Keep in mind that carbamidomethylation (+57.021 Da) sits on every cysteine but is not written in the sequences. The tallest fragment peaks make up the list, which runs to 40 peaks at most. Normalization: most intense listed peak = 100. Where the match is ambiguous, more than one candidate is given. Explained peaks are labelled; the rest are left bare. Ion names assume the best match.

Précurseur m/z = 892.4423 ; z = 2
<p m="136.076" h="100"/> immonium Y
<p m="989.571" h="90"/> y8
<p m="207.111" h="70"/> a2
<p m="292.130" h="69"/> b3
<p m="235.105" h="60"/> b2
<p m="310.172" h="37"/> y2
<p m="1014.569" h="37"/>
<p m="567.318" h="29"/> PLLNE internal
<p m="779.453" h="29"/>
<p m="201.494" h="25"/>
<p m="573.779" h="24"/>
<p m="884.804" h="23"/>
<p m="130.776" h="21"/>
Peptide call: YAGASTDEPLLNELYK [0.90]
Mods: none | Chemical formula: C80H122N18O28 | Mass error: +1.4 ppm | Bonds covered: 4 of 15 | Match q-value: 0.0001 | Protein: Methionine import ATP-binding protein MetN (metN, Q97T09) | Residues: 282-297 | Taxon: Streptococcus pneumoniae | Stretches of unproven order: Y1-A2, A4-E8, P9-L14, Y15-K16

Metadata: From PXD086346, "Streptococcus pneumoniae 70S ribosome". The material is from Streptococcus pneumoniae TIGR4. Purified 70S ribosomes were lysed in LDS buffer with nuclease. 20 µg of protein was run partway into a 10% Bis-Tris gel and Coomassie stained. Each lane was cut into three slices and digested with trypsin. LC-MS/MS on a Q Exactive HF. Sample conditions: strain: TIGR4; material: purified 70S ribosome; genotype: wild type; extract: in-gel trypsin digest, three gel slices. Digested with trypsin. Instrument | Q Exactive HF.